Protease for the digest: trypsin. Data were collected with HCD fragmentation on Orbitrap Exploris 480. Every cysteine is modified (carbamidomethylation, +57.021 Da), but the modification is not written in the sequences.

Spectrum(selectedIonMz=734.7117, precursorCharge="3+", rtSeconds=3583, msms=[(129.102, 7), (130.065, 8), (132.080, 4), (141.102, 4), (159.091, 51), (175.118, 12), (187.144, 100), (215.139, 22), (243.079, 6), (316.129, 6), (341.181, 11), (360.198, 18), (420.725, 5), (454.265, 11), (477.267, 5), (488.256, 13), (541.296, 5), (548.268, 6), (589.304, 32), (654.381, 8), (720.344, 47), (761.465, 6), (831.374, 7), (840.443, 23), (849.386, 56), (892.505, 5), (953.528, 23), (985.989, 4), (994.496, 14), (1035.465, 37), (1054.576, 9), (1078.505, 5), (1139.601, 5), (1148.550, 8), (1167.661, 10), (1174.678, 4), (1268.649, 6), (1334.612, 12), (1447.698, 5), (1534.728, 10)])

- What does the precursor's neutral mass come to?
  In daltons, 2201.113, from (m/z − 1.00728) × 3.

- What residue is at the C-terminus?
  Arginine, written R.

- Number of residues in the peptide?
  Number of residues: 19.

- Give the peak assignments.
  159.091 Imm-W, 175.118 y1, 187.144 a2, 215.139 b2, 316.129 internal-WE, 341.181 internal-PDK, 360.198 y3, 454.265 b9-18^2, 488.256 y4, 541.296 internal-PDKLS, 589.304 y5, 654.381 internal-PDKLSL, 720.344 y6, 831.374 y7-18, 849.386 y7, 985.989 y17-17^2, 994.496 y17^2, 1035.465 y8, 1054.576 b10, 1148.550 y9, 1167.661 b11, 1334.612 y11, 1447.698 y12, 1534.728 y13

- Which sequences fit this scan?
  1. TLPDKLSLGELWEMTQGQR 99%

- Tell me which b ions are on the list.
  b2, b10 and b11.

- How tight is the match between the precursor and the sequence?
  The error is -0.8 ppm, given a calculated m/z of 734.7123.

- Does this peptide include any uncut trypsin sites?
  1 found, after K5.